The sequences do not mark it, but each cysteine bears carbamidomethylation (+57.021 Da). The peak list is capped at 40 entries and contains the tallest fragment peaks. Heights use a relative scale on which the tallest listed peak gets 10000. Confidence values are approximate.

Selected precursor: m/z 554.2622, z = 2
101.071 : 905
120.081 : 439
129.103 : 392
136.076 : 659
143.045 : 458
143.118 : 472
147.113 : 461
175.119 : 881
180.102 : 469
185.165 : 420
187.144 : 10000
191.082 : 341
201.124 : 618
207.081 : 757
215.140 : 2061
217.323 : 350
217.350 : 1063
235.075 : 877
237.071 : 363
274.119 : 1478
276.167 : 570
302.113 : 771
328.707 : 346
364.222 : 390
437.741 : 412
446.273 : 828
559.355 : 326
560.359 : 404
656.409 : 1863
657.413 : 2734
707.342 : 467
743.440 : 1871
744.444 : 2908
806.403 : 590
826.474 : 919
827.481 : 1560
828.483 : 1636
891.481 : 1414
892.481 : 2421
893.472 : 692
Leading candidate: DWVQETMAK 0.90
Calculated monoisotopic mass: 1106.5066 Da; Precursor mass error: +2.9 ppm; Bonds covered: 3 of 8; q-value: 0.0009; Precursor neutral mass: 1106.510 Da; Residues the ladder does not order: D1-W2, Q4-A8
Peak assignments: 101.071 -> immonium Q; 129.103 -> y1-H2O; 147.113 -> y1; 201.124 -> y2-NH3; 274.119 -> a2; 302.113 -> b2; 707.342 -> y6; 806.403 -> y7
Likely co-fragmented peptide: TLM[Oxidation]SPLGITR, charge 2, m/z 552.81; its peaks: 175.119 -> y1; 215.140 -> b2; 276.167 -> y2; 446.273 -> y4; 559.355 -> y5; 656.409 -> y6; 743.440 -> y7

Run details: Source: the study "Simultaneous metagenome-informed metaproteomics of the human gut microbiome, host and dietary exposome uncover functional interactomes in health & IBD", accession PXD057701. Species listed for the study: Homo sapiens and Mus musculus. Enzyme: trypsin. The data were collected using HCD fragmentation.